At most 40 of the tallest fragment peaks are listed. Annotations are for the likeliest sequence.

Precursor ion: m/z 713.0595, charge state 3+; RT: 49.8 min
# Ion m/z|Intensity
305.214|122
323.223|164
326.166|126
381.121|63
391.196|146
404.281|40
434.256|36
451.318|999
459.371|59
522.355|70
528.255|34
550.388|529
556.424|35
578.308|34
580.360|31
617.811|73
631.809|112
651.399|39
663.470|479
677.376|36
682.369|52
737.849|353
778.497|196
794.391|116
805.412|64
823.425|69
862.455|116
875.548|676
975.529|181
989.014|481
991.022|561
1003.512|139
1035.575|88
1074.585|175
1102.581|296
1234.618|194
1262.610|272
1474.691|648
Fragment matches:
451.318 → y1
875.548 → y5
1474.691 → b9
550.388 → y2
663.470 → y3
737.849 → b9^2+
1102.581 → b6
1262.610 → b7
778.497 → y4
1234.618 → a7
1074.585 → a6
1003.512 → b5
305.214 → cleaved tag
794.391 → b10^2+
631.809 → b7^2+
1035.575 → y6
823.425 → b4-NH3
434.256 → b1
Best hit: [TMTpro]-ERYSYVC[Carbamidomethyl]PDLVK[TMTpro]
Match confidence: 99%
Other contenders: -
PTMs: a TMTpro tag on the N-terminus, carbamidomethylation on C7 and a TMTpro tag on K12 | Elemental formula: C84[13C]14H155N19[15N]4O27S | Share of listed intensity explained: 70% | Backbone bonds with an ion: 8 of 11 | Neutral mass: 2136.157 Da | Stretches of unproven order: R2-Y5

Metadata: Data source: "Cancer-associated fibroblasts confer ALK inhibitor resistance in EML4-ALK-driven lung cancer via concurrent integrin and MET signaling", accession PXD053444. Material from Homo sapiens was analysed. The study asks how cancer-associated fibroblasts make EML4-ALK-driven non-small cell lung cancer cells resistant to ALK kinase inhibitors. Cell-type-specific labelling with amino acid precursors (CTAP) was combined with TMTpro 16-plex expression proteomics to compare cancer cells in monoculture and in coculture with fibroblasts, treated with vehicle (DMSO) or an ALK inhibitor, with 4 replicates each. All runs here are high-pH fractions of one multiplexed pool. Conditions of this sample: run type: fraction series; extract: whole proteome (no phospho-enrichment); tmt channels: vehicle (DMSO) or ALK inhibitor (AL1), monoculture or coculture with fibroblasts, 4 replicates each; fraction: 15. Proteolytic enzyme: trypsin. Source instrument: Q Exactive.